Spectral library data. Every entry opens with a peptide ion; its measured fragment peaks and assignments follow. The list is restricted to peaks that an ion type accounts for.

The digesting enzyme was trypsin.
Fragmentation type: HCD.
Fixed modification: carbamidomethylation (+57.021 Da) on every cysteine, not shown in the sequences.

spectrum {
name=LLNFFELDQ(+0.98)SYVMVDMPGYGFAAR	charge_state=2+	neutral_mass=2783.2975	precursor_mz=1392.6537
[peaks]
m/z 969.460 I 999 (y9)
m/z 838.419 I 972 (y8)
m/z 1314.591 I 559 (y12)
m/z 1084.490 I 493 (y10)
m/z 1183.560 I 463 (y11)
m/z 1792.809 I 438 (y16)
m/z 1413.674 I 252 (y13)
m/z 1907.834 I 228 (y17)
m/z 1663.764 I 210 (y15)
m/z 747.363 I 206 (b6-NH3)
m/z 521.286 I 203 (y5)
m/z 1774.826 I 178 (y16-H2O)
m/z 2020.934 I 176 (y18)
m/z 341.218 I 102 (b3)
}
Conf.: 95%

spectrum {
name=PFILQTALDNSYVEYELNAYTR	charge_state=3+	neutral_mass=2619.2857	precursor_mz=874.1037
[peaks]
m/z 1158.537 I 999 (y9)
m/z 1029.494 I 767 (y8)
m/z 737.392 I 734 (y6)
m/z 866.432 I 555 (y7)
m/z 624.308 I 554 (y5)
m/z 999.546 I 474 (b9)
m/z 700.393 I 471 (b6)
m/z 1257.617 I 441 (y10)
m/z 245.128 I 345 (b2)
m/z 358.212 I 329 (b3)
m/z 1182.611 I 300 (b11-H2O)
m/z 439.230 I 237 (y3)
m/z 201.123 I 223 (LD-CO internal)
m/z 599.355 I 215 (b5)
m/z 510.271 I 212 (y4)
m/z 175.119 I 210 (y1)
m/z 1200.622 I 191 (b11)
m/z 229.118 I 190 (LD internal)
m/z 771.439 I 180 (b7)
m/z 1140.543 I 177 (y9-H2O)
m/z 265.119 I 165 (YT internal)
m/z 1141.524 I 162 (y9-NH3)
m/z 230.077 I 90 (DN internal)
m/z 849.421 I 88 (y7-NH3)
m/z 276.166 I 83 (y2)
m/z 682.391 I 82 (b6-H2O)
m/z 753.434 I 77 (b7-H2O)
m/z 217.133 I 72 (a2)
m/z 471.297 I 70 (b4)
m/z 884.526 I 70 (b8)
m/z 293.113 I 68 (EY internal)
m/z 247.107 I 60 (YT-H2O internal)
}
Conf.: 99%

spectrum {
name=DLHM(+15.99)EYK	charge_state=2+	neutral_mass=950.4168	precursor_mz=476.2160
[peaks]
m/z 201.123 I 999 (a2)
m/z 330.161 I 710 (y5-CH4SO(2+))
m/z 310.176 I 560 (y2)
m/z 362.159 I 502 (y5(2+))
m/z 147.113 I 449 (y1)
m/z 366.178 I 442 (b3)
m/z 723.310 I 420 (y5)
m/z 522.253 I 373 (y4-CH4SO)
m/z 659.313 I 365 (y5-CH4SO)
m/z 444.216 I 308 (parent-CH4SO(2+))
m/z 586.254 I 239 (y4)
m/z 642.260 I 223 (b5)
m/z 513.215 I 171 (b4)
m/z 348.168 I 147 (b3-H2O)
m/z 285.102 I 146 (HM(+15.99) internal)
m/z 439.216 I 73 (y3)
m/z 449.217 I 67 (b4-CH4SO)
m/z 414.146 I 67 (HM(+15.99)E internal)
m/z 292.166 I 55 (y2-H2O)
m/z 251.150 I 44 (LH internal)
m/z 277.085 I 37 (M(+15.99)E internal)
}
Conf.: 99%